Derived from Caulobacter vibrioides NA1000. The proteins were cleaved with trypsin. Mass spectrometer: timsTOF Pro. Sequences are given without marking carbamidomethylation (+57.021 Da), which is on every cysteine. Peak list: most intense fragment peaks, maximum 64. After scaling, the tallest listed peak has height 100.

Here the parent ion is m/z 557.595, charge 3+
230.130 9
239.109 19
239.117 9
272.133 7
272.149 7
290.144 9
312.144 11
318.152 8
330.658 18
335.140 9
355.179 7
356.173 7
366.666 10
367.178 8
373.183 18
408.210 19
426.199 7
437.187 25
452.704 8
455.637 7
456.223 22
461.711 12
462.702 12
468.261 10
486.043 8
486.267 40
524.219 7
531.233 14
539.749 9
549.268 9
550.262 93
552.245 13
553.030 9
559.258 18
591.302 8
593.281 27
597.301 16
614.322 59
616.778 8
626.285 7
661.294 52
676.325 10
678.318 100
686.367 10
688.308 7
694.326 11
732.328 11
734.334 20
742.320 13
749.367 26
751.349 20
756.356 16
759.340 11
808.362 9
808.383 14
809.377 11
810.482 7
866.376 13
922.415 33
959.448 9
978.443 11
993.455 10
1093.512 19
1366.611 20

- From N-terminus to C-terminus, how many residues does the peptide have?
  Residues: 15.

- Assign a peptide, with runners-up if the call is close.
  1) THPAWTGGNAQLM[Oxidation]DR: firm, 99%

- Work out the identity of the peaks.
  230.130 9 ?
239.109 19 ?
239.117 9 b_2
272.133 7 y_2-H2O
272.149 7 ?
290.144 9 y_2
312.144 11 ?
318.152 8 b_3-H2O
330.658 18 y_5-H2O²⁺
335.140 9 ?
355.179 7 ?
356.173 7 ?
366.666 10 y_6-NH3²⁺
367.178 8 b_7-H2O²⁺
373.183 18 y_3-CH4SO
408.210 19 ?
426.199 7 ?
437.187 25 y_3
452.704 8 b_9-H2O²⁺
455.637 7 ?
456.223 22 int(PAWT)
461.711 12 b_9²⁺
462.702 12 ?
468.261 10 ?
486.043 8 ?
486.267 40 y_4-CH4SO
524.219 7 ?
531.233 14 y_10-NH3²⁺
539.749 9 y_10²⁺
549.268 9 ?
550.262 93 y_4
552.245 13 b_11-H2O²⁺
553.030 9 ?
559.258 18 ?
591.302 8 ?
593.281 27 b_5
597.301 16 ?
614.322 59 y_5-CH4SO
616.778 8 ?
626.285 7 ?
661.294 52 y_5-NH3
676.325 10 b_6-H2O
678.318 100 y_5
686.367 10 ?
688.308 7 ?
694.326 11 b_6
732.328 11 y_6-NH3
734.334 20 ?
742.320 13 ?
749.367 26 y_6
751.349 20 b_7
756.356 16 ?
759.340 11 ?
808.362 9 ?
808.383 14 b_8
809.377 11 ?
810.482 7 ?
866.376 13 ?
922.415 33 b_9
959.448 9 y_9-H2O
978.443 11 ?
993.455 10 b_10
1093.512 19 ?
1366.611 20 ?

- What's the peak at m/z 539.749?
  Ion: y_10²⁺. m/z: 539.749. Corresponds to the last 10 residues (TGGNAQLMDR), charge 2+.

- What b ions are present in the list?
  b2, b5, b6, b7, b8, b9 and b10.

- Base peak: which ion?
  Ion: y_5. m/z: 678.318. Corresponds to the last 5 residues (QLMDR), charge 1+.

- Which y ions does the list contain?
  y2, y3, y4, y5, y6 and y10.